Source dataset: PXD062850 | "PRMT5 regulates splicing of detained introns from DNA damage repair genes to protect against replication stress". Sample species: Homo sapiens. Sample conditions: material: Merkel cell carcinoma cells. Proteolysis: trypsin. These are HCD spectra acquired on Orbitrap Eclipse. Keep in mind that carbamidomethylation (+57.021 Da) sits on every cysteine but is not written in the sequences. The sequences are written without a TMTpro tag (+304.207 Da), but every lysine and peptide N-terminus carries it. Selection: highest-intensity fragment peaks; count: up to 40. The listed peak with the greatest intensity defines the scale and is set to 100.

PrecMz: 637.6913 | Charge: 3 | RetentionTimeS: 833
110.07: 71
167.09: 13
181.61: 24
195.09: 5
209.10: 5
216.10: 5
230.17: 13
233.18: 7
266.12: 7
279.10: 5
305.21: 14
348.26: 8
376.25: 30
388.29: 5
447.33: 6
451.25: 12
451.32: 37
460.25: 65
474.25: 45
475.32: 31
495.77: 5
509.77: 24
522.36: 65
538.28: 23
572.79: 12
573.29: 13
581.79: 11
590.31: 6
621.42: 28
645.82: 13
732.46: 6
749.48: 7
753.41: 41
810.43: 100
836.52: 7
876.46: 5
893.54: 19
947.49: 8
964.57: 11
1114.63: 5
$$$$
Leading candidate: AVYDGHAGSQVAK
Match probability: 0.99
Lower-ranked matches: nothing close
Chemical formula: C72[13C]14H137N19[15N]4O25; Calculated mass: 1910.0507 Da; Backbone bonds with an ion: 11 of 12; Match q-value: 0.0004; Organism: Homo sapiens; Neutral mass: 1910.052 Da
Ions assigned: immonium H (110.07), internal GH-CO (167.09), internal GH (195.09), internal HA (209.10), internal SQ (216.10), internal GHA (266.12), internal YD (279.10), tag ion (305.21), a1 (348.26), b1 (376.25), a2 (447.33), y1 (451.32), b6++ (474.25), b2 (475.32), b7++ (509.77), y2 (522.36), b8++ (538.28), b9-H2O++ (572.79), b9-H2O++ isotope (573.29), b9++ (581.79), y3 (621.42), b10++ (645.82), y4-NH3 (732.46), y4 (749.48), b4 (753.41), b5 (810.43), y5 (836.52), y6 (893.54), b6 (947.49), y7 (964.57)